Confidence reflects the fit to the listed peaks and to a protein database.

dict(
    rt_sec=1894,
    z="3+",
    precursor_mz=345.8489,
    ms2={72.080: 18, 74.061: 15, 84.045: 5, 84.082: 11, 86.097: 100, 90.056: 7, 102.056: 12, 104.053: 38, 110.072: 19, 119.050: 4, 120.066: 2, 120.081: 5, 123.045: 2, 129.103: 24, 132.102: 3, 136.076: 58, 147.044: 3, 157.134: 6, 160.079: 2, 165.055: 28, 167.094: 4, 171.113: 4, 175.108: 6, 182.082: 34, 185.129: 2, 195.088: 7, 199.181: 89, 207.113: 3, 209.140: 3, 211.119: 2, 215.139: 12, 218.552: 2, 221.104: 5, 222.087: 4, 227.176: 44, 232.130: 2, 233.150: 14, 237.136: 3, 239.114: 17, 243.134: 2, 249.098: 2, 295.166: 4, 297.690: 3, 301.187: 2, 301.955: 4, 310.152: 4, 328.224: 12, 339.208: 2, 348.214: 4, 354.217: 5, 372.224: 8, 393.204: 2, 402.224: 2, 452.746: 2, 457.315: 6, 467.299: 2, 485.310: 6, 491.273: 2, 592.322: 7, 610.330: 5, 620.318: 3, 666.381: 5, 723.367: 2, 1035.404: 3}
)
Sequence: MTHATKAIY, 0.99
Monoisotopic mass: 1034.5219 Da
Precursor error: +2.9 ppm
Intensity explained: 43%
Backbone bonds with an ion: 6 of 8
Protein match: Cleavage and polyadenylation specificity factor subunit 3 (CPSF3, Q9UKF6)
Neutral mass: 1034.525 Da
Stretches of unproven order: T5-A7
Assignments:
| m/z | ion |
|---|---|
| 74.06 | immonium T |
| 84.08 | immonium K-NH3 |
| 86.10 | immonium L/I |
| 104.05 | immonium M |
| 110.07 | immonium H |
| 136.08 | immonium Y |
| 182.08 | y1 |
| 221.10 | b4++ |
| 295.17 | y2 |
| 301.19 | ATK internal |
| 310.15 | THA internal |
| 372.22 | ATKA internal |
| 402.22 | y7++ |
| 452.75 | y8++ |
| 666.38 | y6 |
| 723.37 | b7-H2O |

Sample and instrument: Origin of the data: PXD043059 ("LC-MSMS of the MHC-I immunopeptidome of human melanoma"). The sample analysed here came from Homo sapiens. No protease was added before measurement. The instrument was orbitrap.